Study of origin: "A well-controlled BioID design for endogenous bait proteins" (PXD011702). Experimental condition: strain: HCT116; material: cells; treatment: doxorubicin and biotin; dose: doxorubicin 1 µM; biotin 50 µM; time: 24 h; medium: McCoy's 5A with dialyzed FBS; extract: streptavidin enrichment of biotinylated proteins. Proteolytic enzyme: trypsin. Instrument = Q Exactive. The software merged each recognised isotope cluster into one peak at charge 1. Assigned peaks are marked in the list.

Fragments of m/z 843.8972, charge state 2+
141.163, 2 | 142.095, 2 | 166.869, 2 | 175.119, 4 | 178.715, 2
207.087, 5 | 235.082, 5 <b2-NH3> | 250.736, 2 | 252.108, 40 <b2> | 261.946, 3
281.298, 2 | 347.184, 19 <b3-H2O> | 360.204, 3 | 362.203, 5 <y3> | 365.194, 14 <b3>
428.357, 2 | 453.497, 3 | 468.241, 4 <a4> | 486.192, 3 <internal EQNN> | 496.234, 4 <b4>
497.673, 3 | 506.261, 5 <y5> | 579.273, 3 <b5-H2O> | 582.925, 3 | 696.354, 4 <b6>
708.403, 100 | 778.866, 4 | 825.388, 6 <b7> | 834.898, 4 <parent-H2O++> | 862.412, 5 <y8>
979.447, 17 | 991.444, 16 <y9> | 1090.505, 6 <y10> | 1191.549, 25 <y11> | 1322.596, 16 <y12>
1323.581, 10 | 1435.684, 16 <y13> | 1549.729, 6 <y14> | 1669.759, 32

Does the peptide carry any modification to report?
No, there is none to report.

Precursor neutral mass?
Neutral mass: 1685.780 Da; formula: (m/z − 1.00728) × 2.

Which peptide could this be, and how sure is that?
1. HNLMTVEQNNGSSQK, firm, 99%

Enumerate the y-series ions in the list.
y3, y5, y8, y9, y10, y11, y12, y13 and y14.

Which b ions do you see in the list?
b2, b3, b4, b6 and b7.